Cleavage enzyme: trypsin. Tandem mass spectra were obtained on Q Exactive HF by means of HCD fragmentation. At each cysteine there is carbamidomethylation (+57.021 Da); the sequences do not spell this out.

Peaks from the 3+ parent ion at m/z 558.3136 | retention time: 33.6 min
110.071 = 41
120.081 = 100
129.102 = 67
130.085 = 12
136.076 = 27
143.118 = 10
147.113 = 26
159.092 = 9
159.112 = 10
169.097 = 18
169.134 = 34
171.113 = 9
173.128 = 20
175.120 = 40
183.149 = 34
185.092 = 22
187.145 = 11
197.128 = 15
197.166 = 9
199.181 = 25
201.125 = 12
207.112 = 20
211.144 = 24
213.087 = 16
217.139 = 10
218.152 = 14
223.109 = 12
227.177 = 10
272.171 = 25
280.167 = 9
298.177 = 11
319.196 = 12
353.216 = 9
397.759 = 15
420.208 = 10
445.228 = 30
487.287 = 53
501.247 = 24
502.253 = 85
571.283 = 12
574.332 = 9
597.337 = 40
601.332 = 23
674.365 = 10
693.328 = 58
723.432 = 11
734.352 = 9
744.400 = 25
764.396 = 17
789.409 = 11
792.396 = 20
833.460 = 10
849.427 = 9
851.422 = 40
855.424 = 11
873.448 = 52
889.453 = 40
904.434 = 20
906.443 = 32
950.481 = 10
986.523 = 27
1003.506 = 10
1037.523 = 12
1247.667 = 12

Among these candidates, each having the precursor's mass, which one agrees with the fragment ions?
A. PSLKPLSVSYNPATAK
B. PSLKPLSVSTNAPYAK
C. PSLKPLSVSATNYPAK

The answer is A.

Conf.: confident, 99%
Peak labels: y1-H2O (129.10); y1-NH3 (130.09); imm Y (136.08); y1 (147.11); b2 (185.09); y2-NH3 (201.13); y2 (218.15); b3-H2O (280.17); b3 (298.18); y3 (319.20); b7-H2O^2 (353.22); y5 (487.29); y6 (601.33); b7 (723.43); y7 (764.40); y8 (851.42); y9 (950.48); y10 (1037.52); y12 (1247.67)